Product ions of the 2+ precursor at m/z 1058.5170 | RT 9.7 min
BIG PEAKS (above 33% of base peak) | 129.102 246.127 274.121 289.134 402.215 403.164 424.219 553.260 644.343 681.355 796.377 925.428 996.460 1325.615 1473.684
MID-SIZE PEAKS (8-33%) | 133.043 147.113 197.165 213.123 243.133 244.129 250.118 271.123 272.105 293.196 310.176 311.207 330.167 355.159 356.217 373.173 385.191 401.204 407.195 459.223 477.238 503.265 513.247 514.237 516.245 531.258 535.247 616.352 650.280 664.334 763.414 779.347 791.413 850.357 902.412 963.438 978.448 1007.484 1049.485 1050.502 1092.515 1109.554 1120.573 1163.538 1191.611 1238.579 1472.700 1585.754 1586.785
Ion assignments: {"129.10": "y1-18", "133.04": "C(cam) immonium", "147.11": "y1", "243.13": "int LE", "244.13": "int DK", "246.13": "int C(+57.02)L-28", "271.12": "b2-18", "272.11": "b2-17", "274.12": "int C(+57.02)L", "289.13": "b2", "310.18": "y2", "330.17": "int SEL", "355.16": "int EDK-18", "356.22": "int LEL", "373.17": "int EDK", "385.19": "b3-17", "401.20": "int SELA", "402.22": "b3", "403.16": "int C(+57.02)LE", "407.20": "y3-17", "424.22": "y3", "503.27": "a4", "513.25": "b4-18", "514.24": "b4-17", "516.25": "int C(+57.02)LEL", "531.26": "b4", "535.25": "y4-18", "553.26": "y4", "616.35": "a5", "644.34": "b5", "664.33": "y5-17", "681.36": "y5", "763.41": "a6", "779.35": "y6-17", "791.41": "b6", "796.38": "y6", "925.43": "y7", "978.45": "y8-18", "996.46": "y8", "1007.48": "b8", "1092.52": "y9-17", "1109.55": "y9", "1120.57": "b9", "1191.61": "b10", "1238.58": "y10", "1325.62": "y11", "1472.70": "y12", "1585.75": "y13"}
Match: KC(+57.02)LELFSELAEDKENYK (firm, 99%)
Mods: carbamidomethylation on C2
Elemental formula: C93H146N22O32S
Monoisotopic mass: 2115.0194 Da
Residues whose order the peaks leave open: K1-C2

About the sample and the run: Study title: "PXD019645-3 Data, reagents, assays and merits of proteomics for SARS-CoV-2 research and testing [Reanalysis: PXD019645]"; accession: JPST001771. Sample details: material: cells. Cleaved with trypsin. What were the spectra measured on? Orbitrap Fusion Lumos.